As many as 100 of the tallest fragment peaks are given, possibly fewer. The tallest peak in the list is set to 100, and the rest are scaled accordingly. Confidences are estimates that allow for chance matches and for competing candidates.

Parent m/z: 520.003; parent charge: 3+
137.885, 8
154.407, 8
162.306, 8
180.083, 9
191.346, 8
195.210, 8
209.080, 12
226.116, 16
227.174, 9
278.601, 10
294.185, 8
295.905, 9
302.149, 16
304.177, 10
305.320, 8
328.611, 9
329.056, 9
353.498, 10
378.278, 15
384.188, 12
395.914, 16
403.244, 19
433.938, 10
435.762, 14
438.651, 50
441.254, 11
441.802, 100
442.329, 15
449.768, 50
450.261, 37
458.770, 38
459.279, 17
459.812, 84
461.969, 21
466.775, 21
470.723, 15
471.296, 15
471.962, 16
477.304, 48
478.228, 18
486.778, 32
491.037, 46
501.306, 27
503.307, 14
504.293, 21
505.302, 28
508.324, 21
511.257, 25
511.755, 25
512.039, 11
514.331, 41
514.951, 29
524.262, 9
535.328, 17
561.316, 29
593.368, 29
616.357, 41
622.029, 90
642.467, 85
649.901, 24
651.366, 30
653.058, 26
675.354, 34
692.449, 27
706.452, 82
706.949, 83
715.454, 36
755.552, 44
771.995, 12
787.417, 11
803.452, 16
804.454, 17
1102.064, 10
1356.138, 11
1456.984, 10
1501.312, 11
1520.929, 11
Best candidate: RFVTGNKILRILK, probability 0.99
Modified residues: none
Chemical formula: C72H128N22O16
Theoretical neutral mass: 1556.9879 Da
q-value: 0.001
From protein: Small ribosomal subunit protein uS15 (RPS13, P62277)
Species: Homo sapiens
Precursor neutral mass: 1556.987 Da
Order not fixed by the main ion series: R1-F2, L9-R10
Ions assigned:
  304.177 b2
  378.278 y6(2+)
  403.244 b3
  442.329 y7(2+)
  449.768 b8-H2O(2+)
  450.261 b8-NH3(2+)
  458.770 b8(2+)
  504.293 b4
  514.331 parent-NH3(3+)
  561.316 b5
  593.368 b10(2+)
  642.467 y5
  649.901 b11(2+)
  675.354 b6
  692.449 y12-H2O(2+)
  706.452 b12(2+)
  706.949 b12(2+) iso1
  755.552 y6
  803.452 b7

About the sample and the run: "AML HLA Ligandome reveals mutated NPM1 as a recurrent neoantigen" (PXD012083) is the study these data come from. The sample derives from Homo sapiens. The peptides under study were measured in the absence of a protease digestion step. The method of fragmentation was CID.